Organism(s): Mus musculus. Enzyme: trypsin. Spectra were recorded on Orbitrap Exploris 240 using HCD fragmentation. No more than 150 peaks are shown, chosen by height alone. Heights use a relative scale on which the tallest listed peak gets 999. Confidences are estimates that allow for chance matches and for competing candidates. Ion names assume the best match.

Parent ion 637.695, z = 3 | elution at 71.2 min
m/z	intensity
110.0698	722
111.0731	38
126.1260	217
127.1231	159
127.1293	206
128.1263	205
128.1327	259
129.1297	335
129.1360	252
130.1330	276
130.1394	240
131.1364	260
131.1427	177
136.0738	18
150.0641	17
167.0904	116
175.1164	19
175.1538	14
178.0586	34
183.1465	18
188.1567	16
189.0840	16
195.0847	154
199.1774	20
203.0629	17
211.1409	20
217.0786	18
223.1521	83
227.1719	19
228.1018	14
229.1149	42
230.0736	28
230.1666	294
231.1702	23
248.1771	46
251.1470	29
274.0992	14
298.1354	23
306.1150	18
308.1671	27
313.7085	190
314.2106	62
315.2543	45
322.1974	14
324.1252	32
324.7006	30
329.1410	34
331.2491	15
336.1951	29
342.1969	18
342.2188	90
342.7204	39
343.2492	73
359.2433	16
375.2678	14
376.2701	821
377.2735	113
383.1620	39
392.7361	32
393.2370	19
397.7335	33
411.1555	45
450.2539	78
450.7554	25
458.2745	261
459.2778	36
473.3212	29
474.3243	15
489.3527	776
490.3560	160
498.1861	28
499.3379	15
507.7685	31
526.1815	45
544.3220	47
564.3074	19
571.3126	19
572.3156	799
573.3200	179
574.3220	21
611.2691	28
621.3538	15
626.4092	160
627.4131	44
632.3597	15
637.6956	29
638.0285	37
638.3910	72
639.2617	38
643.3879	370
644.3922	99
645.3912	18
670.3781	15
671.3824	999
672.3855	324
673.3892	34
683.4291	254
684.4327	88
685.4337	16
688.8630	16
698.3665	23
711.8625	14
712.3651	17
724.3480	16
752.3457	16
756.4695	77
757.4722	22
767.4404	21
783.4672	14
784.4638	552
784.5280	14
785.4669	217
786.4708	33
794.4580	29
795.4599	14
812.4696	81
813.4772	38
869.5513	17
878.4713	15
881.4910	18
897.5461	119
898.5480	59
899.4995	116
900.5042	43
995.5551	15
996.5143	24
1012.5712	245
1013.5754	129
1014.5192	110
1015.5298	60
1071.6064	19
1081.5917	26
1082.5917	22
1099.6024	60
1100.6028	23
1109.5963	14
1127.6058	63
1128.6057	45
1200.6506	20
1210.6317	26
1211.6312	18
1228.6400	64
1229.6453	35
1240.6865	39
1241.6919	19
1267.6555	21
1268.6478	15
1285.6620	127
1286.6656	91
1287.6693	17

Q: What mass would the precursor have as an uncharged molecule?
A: Multiplying (m/z − 1.00728) by 3 gives a neutral mass of 1910.063 Da.

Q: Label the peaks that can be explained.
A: y1 (376.27), y2 (489.35), y3 (626.41), y3^2 (313.71), y4 (683.43), y4^2 (342.22), y5 (812.47), y6 (899.50), y6^2 (450.25), y7 (1014.52), y7^2 (507.77), y8 (1127.61), y8^2 (564.31), y9 (1240.69), y10^2 (670.38), b1 (343.25), b2 (458.27), b3 (572.32), b4 (671.38), b5 (784.46), b6 (897.55), b7 (1012.57), b8 (1099.60), b9 (1228.64), b10 (1285.66), b11^2 (711.86), y1-NH3 (359.24), y5-H2O (794.46), y5-H2O^2 (397.73), y6-H2O (881.49), y7-H2O (996.51), y8-H2O (1109.60), b5-NH3 (767.44), b8-H2O (1081.59), b9-H2O (1210.63), b10-H2O (1267.66), a1 (315.25), a3 (544.32), a4 (643.39), a5 (756.47), a6 (869.55), a8 (1071.61), a9 (1200.65), precursor^3 (637.70), GH-CO internal (167.09), SE-CO internal (189.08), GH internal (195.08), LL-CO internal (199.18), DS internal (203.06), SE internal (217.08), HI-CO internal (223.15), LL internal (227.17), LD internal (229.11), DN internal (230.07), HI internal (251.15), SEG internal (274.10), EGH-H2O internal (306.12), GHI internal (308.17), EGH internal (324.13), DNV internal (329.14), LLD internal (342.20), SEGH internal (411.16), H immonium (110.07), intact tag (230.17), tag reporter (126.13), tag reporter (127.12), tag reporter (127.13), tag reporter (128.13), tag reporter (128.13), tag reporter (129.13), tag reporter (129.14), tag reporter (130.13), tag reporter (130.14), tag reporter (131.14), tag reporter (131.14), H immonium+i (111.07), intact tag+i (231.17), y3^2+i (314.21), y4^2+i (342.72), y1+i (377.27), y6^2+i (450.76), b2+i (459.28), y2+i (490.36), b3+i (573.32), b3+2i (574.32), y3+i (627.41), precursor^3+i (638.03), a4+i (644.39), a4+2i (645.39), b4+i (672.39), b4+2i (673.39), y4+i (684.43), y4+2i (685.43), b11^2+i (712.37), a5+i (757.47), b5+i (785.47), b5+2i (786.47), y5-H2O+i (795.46), y5+i (813.48), b6+i (898.55), y6+i (900.50), b7+i (1013.58), y7+i (1015.53), b8-H2O+i (1082.59), b8+i (1100.60), y8+i (1128.61), b9-H2O+i (1211.63), b9+i (1229.65), y9+i (1241.69), b10-H2O+i (1268.65), b10+i (1286.67), b10+2i (1287.67)

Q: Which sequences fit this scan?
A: [+229.1629]-LDNVLLDSEGHIK[+229.1629] (confident)

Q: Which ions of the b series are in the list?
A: b1, b2, b3, b4, b5, b6, b7, b8, b9, b10 and b11.

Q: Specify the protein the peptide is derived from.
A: Protein kinase C iota type (Prkci, Q62074), residues 380 to 392.

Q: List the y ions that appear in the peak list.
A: y1, y2, y3, y4, y5, y6, y7, y8, y9 and y10.